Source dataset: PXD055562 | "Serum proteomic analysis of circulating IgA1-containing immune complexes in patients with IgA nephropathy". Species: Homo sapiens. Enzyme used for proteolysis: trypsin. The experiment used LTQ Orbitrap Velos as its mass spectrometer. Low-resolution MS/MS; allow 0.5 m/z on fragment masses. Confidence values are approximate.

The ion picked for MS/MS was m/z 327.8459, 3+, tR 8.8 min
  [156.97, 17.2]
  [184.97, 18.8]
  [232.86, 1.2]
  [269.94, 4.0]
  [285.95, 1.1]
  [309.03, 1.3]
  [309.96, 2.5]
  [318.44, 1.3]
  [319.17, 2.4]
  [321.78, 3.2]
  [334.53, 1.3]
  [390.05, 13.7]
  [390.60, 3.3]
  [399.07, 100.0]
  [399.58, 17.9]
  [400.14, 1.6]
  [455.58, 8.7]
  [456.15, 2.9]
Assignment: ALEEYTKK (confident, 98%)
Modifications: none | Molecular formula: C44H72N10O15 | Error: -2.0 ppm | Share of listed intensity explained: 72% | Protein: Apolipoprotein A-I (APOA1, P02647) | Protein positions: 256-263 | Protein's organism: Homo sapiens | Observed mass: 980.516 Da
Peaks accounted for:
399.07 → y6++
455.58 → y7++ +L
184.97 → b2 +AL
156.97 → a2